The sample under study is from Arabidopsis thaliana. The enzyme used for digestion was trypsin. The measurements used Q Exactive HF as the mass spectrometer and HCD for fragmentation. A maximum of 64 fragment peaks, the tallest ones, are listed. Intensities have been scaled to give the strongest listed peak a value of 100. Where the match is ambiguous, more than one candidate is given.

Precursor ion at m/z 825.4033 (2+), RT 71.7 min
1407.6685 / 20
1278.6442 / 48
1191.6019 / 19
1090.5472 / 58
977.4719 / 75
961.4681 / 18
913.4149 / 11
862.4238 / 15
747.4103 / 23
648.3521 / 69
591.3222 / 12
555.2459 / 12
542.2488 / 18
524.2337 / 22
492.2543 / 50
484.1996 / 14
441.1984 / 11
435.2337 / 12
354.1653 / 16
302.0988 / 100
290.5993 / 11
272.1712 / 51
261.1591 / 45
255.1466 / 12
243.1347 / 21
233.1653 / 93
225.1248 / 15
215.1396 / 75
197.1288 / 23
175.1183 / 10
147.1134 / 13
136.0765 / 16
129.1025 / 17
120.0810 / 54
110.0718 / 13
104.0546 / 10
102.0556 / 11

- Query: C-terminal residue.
  It is arginine (R).

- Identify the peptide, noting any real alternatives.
  EIESTIDDVGVGYPR (confidence 0.99)

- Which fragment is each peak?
  y1 at 175.12; y2 at 272.17; y3 at 435.23; y4 at 492.25; y5 at 591.32; y6 at 648.35; y7 at 747.41; y9 at 977.47; y10 at 1090.55; y11 at 1191.60; y12 at 1278.64; y13 at 1407.67; b2 at 243.13; y2-NH3 at 255.15; b2-H2O at 225.12; b3-H2O at 354.17; b4-H2O at 441.20; b5-H2O at 542.25; a1 at 102.06; a2 at 215.14; immonium Y at 136.08

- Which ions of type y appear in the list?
  y1, y2, y3, y4, y5, y6, y7, y9, y10, y11, y12 and y13.

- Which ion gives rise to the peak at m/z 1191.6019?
  The ion y11 gives the peak at m/z 1191.6019; it corresponds to the last 11 residues (TIDDVGVGYPR), charge 1+.

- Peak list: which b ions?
  b2.

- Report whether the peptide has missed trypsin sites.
  Count: 0.